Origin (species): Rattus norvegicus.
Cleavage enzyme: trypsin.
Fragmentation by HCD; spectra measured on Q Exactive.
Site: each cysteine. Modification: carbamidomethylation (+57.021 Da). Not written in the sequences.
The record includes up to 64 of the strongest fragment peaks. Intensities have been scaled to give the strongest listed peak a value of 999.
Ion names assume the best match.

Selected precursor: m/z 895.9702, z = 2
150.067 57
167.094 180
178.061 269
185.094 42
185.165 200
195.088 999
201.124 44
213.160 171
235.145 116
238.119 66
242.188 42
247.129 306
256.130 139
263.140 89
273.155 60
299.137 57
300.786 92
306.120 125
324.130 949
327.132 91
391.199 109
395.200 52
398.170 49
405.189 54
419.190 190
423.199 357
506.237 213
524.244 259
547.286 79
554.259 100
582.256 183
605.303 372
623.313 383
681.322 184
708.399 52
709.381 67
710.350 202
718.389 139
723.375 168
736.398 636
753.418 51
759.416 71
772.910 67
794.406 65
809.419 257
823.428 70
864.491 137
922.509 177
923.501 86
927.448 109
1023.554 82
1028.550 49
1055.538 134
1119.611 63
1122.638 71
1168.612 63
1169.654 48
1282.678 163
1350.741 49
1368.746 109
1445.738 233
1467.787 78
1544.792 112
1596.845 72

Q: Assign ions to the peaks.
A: 247.129 -> y2 +LD; 927.448 -> y8; 1055.538 -> y9 +K; 1168.612 -> y10 +L; 1368.746 -> y12 +TV; 1467.787 -> y13 +V; 1596.845 -> y14 +E; 195.088 -> b2 +GH; 324.130 -> b3 +E; 423.199 -> b4 +V; 524.244 -> b5 +T; 623.313 -> b6 +V; 736.398 -> b7 +L; 864.491 -> b8 +K; 1119.611 -> b11 +PSA; 1282.678 -> b12 +Y; 1445.738 -> b13 +Y; 723.375 -> b13++; 1544.792 -> b14 +V; 772.910 -> b14++; 1350.741 -> y12-H2O; 306.120 -> b3-H2O; 405.189 -> b4-H2O; 506.237 -> b5-H2O; 605.303 -> b6-H2O; 718.389 -> b7-H2O; 167.094 -> a2; 395.200 -> a4; 708.399 -> a7; 185.094 -> internal-PS; 185.165 -> internal-VL-CO; 201.124 -> internal-VT; 213.160 -> internal-VL; 235.145 -> internal-YV-CO; 238.119 -> internal-PSA-H2O; 242.188 -> internal-LK; 256.130 -> internal-PSA; 263.140 -> internal-YV; 299.137 -> internal-YY-CO; 327.132 -> internal-YY; 398.170 -> internal-AYY; 419.190 -> internal-PSAY; 582.256 -> internal-PSAYY; 681.322 -> internal-PSAYYV

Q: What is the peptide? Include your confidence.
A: GHEVTVLKPSAYYVLD
Estimated probability: 99%